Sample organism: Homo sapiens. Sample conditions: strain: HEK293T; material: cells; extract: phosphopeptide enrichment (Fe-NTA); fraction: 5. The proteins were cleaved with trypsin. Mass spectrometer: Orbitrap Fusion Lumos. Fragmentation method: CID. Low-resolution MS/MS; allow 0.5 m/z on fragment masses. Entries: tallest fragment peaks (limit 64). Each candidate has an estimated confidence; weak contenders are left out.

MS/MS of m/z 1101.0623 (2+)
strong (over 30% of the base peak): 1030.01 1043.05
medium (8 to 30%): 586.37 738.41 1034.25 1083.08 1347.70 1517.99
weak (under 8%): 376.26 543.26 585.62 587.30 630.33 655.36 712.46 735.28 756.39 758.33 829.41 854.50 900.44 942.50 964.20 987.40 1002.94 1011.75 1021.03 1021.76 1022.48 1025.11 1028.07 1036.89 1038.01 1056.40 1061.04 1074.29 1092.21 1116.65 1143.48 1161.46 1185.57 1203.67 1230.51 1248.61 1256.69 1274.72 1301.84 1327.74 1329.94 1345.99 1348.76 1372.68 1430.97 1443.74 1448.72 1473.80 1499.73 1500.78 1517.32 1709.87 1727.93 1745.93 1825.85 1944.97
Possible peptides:
1. [TMT6plex]-QGQSQAASSSSVTS[Phospho]PIK[TMT6plex]	0.99
Modified residues: a TMT 6/10/11-plex tag on the N-terminus, phosphorylation on S14 and a TMT 6/10/11-plex tag on K17; Formula: C83[13C]8H156N23[15N]2O35P; Cleavages seen: 12 of 16; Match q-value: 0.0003; Protein match: Cyclin-T2 (CCNT2, O60583); Location: 467-483; Neutral mass: 2200.110 Da; Residues the ladder does not order: Q1-Q3, P15-I16
Peak assignments:
* 586.37 = y3
* 1347.70 = b12
* 900.44 = b7
* 376.26 = y1
* 829.41 = b6
* 987.40 = b8
* 758.33 = b5
* 1448.72 = b13
* 1727.93 = b16-H3PO4
* 756.39 = y5-H3PO4
* 655.36 = y4-H3PO4
* 1161.46 = b10
* 1248.61 = b11
* 1092.21 = precursor-H2O^2+
* 1745.93 = y16-H3PO4
* 543.26 = b3
* 1203.67 = y10-H3PO4
* 630.33 = b4
* 1473.80 = y13-H3PO4
* 942.50 = y7-H3PO4
* 1274.72 = y11-H3PO4
* 1116.65 = y9-H3PO4
* 1348.76 = b12 iso1
* 587.30 = y3 iso1